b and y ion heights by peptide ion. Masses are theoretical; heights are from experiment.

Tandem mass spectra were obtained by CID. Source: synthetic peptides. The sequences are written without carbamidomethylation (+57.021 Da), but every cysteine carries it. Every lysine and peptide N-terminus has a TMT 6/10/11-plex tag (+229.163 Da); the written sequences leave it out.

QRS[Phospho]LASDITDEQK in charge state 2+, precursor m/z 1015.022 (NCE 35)
pico 358.229 intens. 20 (b1)
pico 376.276 intens. 200 (y1)
pico 504.334 intens. 150 (y2)
pico 514.330 intens. 80 (b2)
pico 618.319 intens. 10 (y9++)
pico 633.377 intens. 849 (y3)
pico 698.837 intens. 20 (b10++)
pico 748.404 intens. 90 (y4)
pico 758.361 intens. 20 (y11++)
pico 763.358 intens. 10 (b11++)
pico 794.412 intens. 10 (b4)
pico 827.388 intens. 150 (b12++)
pico 836.411 intens. 20 (y12++)
pico 849.452 intens. 110 (y5)
pico 865.449 intens. 120 (b5)
pico 952.481 intens. 999 (b6)
pico 962.536 intens. 699 (y6)
pico 1067.508 intens. 320 (b7)
pico 1077.562 intens. 120 (y7)
pico 1164.595 intens. 170 (y8)
pico 1180.593 intens. 70 (b8)
pico 1235.632 intens. 130 (y9)
pico 1281.640 intens. 40 (b9)
pico 1348.716 intens. 110 (y10)
pico 1396.667 intens. 390 (b10)
pico 1515.714 intens. 40 (y11)
pico 1525.710 intens. 40 (b11)
pico 1653.768 intens. 30 (b12)
pico 1671.815 intens. 30 (y12)

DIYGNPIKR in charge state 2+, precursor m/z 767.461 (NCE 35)
pico 345.197 intens. 200 (b1)
pico 371.760 intens. 10 (y4++)
pico 457.293 intens. 20 (y6++)
pico 458.281 intens. 110 (b2)
pico 532.377 intens. 20 (y2)
pico 538.824 intens. 40 (y7++)
pico 595.366 intens. 999 (y8++)
pico 621.345 intens. 90 (b3)
pico 645.461 intens. 10 (y3)
pico 678.366 intens. 60 (b4)
pico 680.405 intens. 180 (b8++)
pico 742.514 intens. 170 (y4)
pico 792.409 intens. 140 (b5)
pico 856.557 intens. 40 (y5)
pico 889.462 intens. 10 (b6)
pico 913.578 intens. 160 (y6)
pico 1002.546 intens. 30 (b7)
pico 1076.641 intens. 170 (y7)
pico 1189.725 intens. 130 (y8)
pico 1359.804 intens. 110 (b8)

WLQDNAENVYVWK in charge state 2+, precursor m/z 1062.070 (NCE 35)
pico 376.276 intens. 999 (y1)
pico 416.250 intens. 222 (b1)
pico 519.303 intens. 55 (y6++)
pico 529.334 intens. 278 (b2)
pico 562.355 intens. 444 (y2)
pico 583.824 intens. 83 (y7++)
pico 619.343 intens. 55 (y8++)
pico 657.392 intens. 28 (b3)
pico 661.423 intens. 472 (y3)
pico 676.364 intens. 194 (y9++)
pico 733.878 intens. 83 (y10++)
pico 772.419 intens. 694 (b4)
pico 797.907 intens. 139 (y11++)
pico 824.487 intens. 278 (y4)
pico 886.462 intens. 333 (b5)
pico 923.555 intens. 222 (y5)
pico 957.499 intens. 166 (b6)
pico 1037.598 intens. 500 (y6)
pico 1086.542 intens. 83 (b7)
pico 1166.641 intens. 139 (y7)
pico 1200.585 intens. 194 (b8)
pico 1237.678 intens. 139 (y8)
pico 1299.653 intens. 444 (b9)
pico 1351.721 intens. 666 (y9)
pico 1462.716 intens. 139 (b10)
pico 1466.748 intens. 139 (y10)
pico 1561.785 intens. 333 (b11)
pico 1594.806 intens. 139 (y11)
pico 1707.890 intens. 83 (y12)
pico 1747.864 intens. 250 (b12)

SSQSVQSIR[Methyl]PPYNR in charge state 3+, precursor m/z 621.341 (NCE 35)
pico 175.119 intens. 10 (y1)
pico 275.143 intens. 20 (y4++)
pico 289.162 intens. 50 (y2)
pico 317.202 intens. 50 (b1)
pico 323.669 intens. 130 (y5++)
pico 404.234 intens. 50 (b2)
pico 408.727 intens. 20 (y6++)
pico 452.225 intens. 20 (y3)
pico 465.269 intens. 60 (y7++)
pico 508.785 intens. 40 (y8++)
pico 532.293 intens. 220 (b3)
pico 549.278 intens. 150 (y4)
pico 572.815 intens. 30 (y9++)
pico 608.846 intens. 350 (b9++)
pico 646.331 intens. 999 (y5)
pico 657.372 intens. 40 (b10++)
pico 665.865 intens. 70 (y11++)
pico 705.899 intens. 20 (b11++)
pico 718.393 intens. 320 (b5)
pico 729.894 intens. 80 (y12++)
pico 773.410 intens. 390 (y13++)
pico 787.430 intens. 250 (b12++)
pico 816.448 intens. 20 (y6)
pico 844.452 intens. 669 (b13++)
pico 846.452 intens. 280 (b6)
pico 933.484 intens. 170 (b7)
pico 1046.568 intens. 100 (b8)
pico 1216.685 intens. 20 (b9)

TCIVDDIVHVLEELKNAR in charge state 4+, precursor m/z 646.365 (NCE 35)
pico 246.156 intens. 20 (y2)
pico 331.218 intens. 10 (b1)
pico 359.232 intens. 10 (y4++)
pico 360.199 intens. 20 (y3)
pico 415.774 intens. 130 (y5++)
pico 480.295 intens. 769 (y6++)
pico 491.249 intens. 70 (b2)
pico 512.974 intens. 170 (y11+++)
pico 544.817 intens. 110 (y7++)
pico 550.668 intens. 170 (y12+++)
pico 589.010 intens. 400 (y13+++)
pico 601.359 intens. 889 (y8++)
pico 604.333 intens. 170 (b3)
pico 627.353 intens. 220 (y14+++)
pico 650.893 intens. 250 (y9++)
pico 660.376 intens. 20 (y15+++)
pico 691.371 intens. 190 (b10++)
pico 703.401 intens. 50 (b4)
pico 717.457 intens. 20 (y4)
pico 719.422 intens. 999 (y10++)
pico 741.753 intens. 30 (b15+++)
pico 747.913 intens. 60 (b11++)
pico 751.414 intens. 10 (y17+++)
pico 768.957 intens. 400 (y11++)
pico 779.768 intens. 50 (b16+++)
pico 803.447 intens. 50 (b17+++)
pico 812.434 intens. 60 (b12++)
pico 818.428 intens. 130 (b5)
pico 825.499 intens. 50 (y12++)
pico 876.956 intens. 50 (b13++)
pico 883.012 intens. 50 (y13++)
pico 933.455 intens. 350 (b6)
pico 940.526 intens. 150 (y14++)
pico 959.584 intens. 10 (y6)
pico 990.060 intens. 20 (y15++)
pico 1046.539 intens. 150 (b7)
pico 1088.626 intens. 10 (y7)
pico 1126.617 intens. 10 (y17++)
pico 1145.607 intens. 230 (b8)
pico 1201.710 intens. 10 (y8)

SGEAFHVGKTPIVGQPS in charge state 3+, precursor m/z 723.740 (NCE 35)
pico 429.719 intens. 70 (b6++)
pico 479.253 intens. 40 (b7++)
pico 487.251 intens. 10 (y5)
pico 503.266 intens. 20 (b3)
pico 574.303 intens. 40 (b4)
pico 578.350 intens. 10 (y9++)
pico 600.335 intens. 10 (y6)
pico 606.861 intens. 40 (y10++)
pico 656.395 intens. 999 (y11++)
pico 686.393 intens. 80 (b9++)
pico 697.388 intens. 40 (y7)
pico 736.917 intens. 50 (b10++)
pico 785.443 intens. 20 (b11++)
pico 798.436 intens. 10 (y8)
pico 833.978 intens. 10 (y14++)
pico 841.985 intens. 90 (b12++)
pico 858.431 intens. 30 (b6)
pico 891.519 intens. 60 (b13++)
pico 920.030 intens. 70 (b14++)
pico 984.059 intens. 500 (b15++)
pico 1212.715 intens. 20 (y10)